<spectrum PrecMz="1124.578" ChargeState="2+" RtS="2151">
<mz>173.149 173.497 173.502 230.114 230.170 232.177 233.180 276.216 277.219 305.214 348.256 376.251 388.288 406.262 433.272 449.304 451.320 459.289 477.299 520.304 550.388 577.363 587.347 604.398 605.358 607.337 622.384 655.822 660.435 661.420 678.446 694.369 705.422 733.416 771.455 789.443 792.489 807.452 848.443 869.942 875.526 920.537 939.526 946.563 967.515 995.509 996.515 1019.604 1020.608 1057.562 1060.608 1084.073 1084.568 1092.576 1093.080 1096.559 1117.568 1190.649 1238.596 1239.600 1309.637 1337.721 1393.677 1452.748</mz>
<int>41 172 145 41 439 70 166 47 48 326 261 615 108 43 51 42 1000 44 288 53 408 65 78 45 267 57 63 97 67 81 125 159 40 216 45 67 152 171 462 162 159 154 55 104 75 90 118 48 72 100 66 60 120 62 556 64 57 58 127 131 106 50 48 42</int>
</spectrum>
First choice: [TMTpro]-ATQQDFENAM[Oxidation]NQVK[TMTpro]
Confidence: very strong, 99%
Modifications: a TMTpro tag on the N-terminus, oxidation on M10 and a TMTpro tag on K14
Molecular formula: C83[13C]14H156N22[15N]4O32S
Calculated mass: 2247.1451 Da
Share of listed intensity explained: 59%
Protein: Enoyl-CoA delta isomerase 2 (Eci2, Q5XIC0)
Organism: Rattus norvegicus
Precursor neutral mass: 2247.141 Da
Order taken from the database: E7-N8
Ions assigned: int TQ 230.11, whole tag 305.21, a1 348.26, b1 376.25, a2 449.30, y1 451.32, b2-18 459.29, b2 477.30, y2 550.39, a3 577.36, b3-18 587.35, b3 605.36, y3-18 660.44, y3-17 661.42, y3 678.45, a4 705.42, b4 733.42, y4 792.49, b5 848.44, y5-64 875.53, y5 939.53, y6-64 946.56, a6 967.52, b6 995.51, y7-64 1060.61, p-64(2+) 1092.58, b8 1238.60, b8 iso1 1239.60, b9 1309.64

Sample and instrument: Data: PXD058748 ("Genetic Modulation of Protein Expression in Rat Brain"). Biological source: Rattus norvegicus. Experimental condition: material: whole brain. Digested with trypsin. Mass spectrometer Orbitrap Fusion, fragmentation HCD.